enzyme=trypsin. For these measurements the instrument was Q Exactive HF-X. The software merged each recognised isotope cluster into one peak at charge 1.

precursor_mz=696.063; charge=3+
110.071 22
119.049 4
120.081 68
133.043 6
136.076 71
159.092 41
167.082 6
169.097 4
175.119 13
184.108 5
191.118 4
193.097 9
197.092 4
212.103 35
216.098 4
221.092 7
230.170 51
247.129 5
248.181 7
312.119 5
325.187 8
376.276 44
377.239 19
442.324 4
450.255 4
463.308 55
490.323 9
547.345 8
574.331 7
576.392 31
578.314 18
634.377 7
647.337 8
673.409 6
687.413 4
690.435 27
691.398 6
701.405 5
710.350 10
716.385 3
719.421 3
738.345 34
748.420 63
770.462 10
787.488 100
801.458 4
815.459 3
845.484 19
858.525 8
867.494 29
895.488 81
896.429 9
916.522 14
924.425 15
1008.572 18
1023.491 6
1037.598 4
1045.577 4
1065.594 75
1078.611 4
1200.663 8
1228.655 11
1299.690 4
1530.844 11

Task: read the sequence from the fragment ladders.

Taking the precursor at m/z 696.063 with its charge of 3+, we get a neutral mass of 2085.167 Da.

y ions: C-terminus first, starting mass water plus a proton (19.018):
y1 376.276: +357.258 = K(+229.16)
y2 463.308: +87.032 = S
y3 576.392: +113.084 = L/I
y4 690.435: +114.043 = N
y5 787.488: +97.053 = P
y6 858.525: +71.037 = A
y8 1078.611: +220.086 = maybe G + Y; order not shown
MH+ minus the last y ion: 1007.56 = a gap of unknown composition

b-ion ladder, read starting at the N-terminus, from a single proton (1.007):
b1 377.239: +376.232 = F with the terminal +229.16
b2 490.323: +113.084 = L/I
b3 547.345: +57.022 = G
b4 634.377: +87.032 = S
b5 691.398: +57.021 = G
b6 748.420: +57.022 = G
b7 895.488: +147.068 = F
b8 1008.572: +113.084 = L/I
b9 1065.594: +57.022 = G
b10 1228.655: +163.061 = Y
b11 1299.690: +71.035 = A

The peptide [TMT6plex]-FLGSGGFIGYAPNLSK[TMT6plex] is the match, with a theoretical mass of 2085.166 Da. Note that the steps do not separate L from I.

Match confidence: 0.99
Labelled peaks: y1+ (376.276) | y2+ (463.308) | y3+ (576.392) | y4+ (690.435) | y5+ (787.488) | y6+ (858.525) | y8+ (1078.611) | b1+ (377.239) | b2+ (490.323) | b3+ (547.345) | b4+ (634.377) | b5+ (691.398) | b6+ (748.420) | b7+ (895.488) | b8+ (1008.572) | b9+ (1065.594) | b10+ (1228.655) | b11+ (1299.690) | y4-NH3+ (673.409) | y5-NH3+ (770.462) | a7+ (867.494) | a9+ (1037.598) | a10+ (1200.663) | internal AP (169.097) | internal PN-CO (184.108) | internal GY-CO (193.097) | internal PN (212.103) | internal GY (221.092) | internal PNL (325.187) | imm F (120.081) | imm Y (136.076) | tag ion (230.170)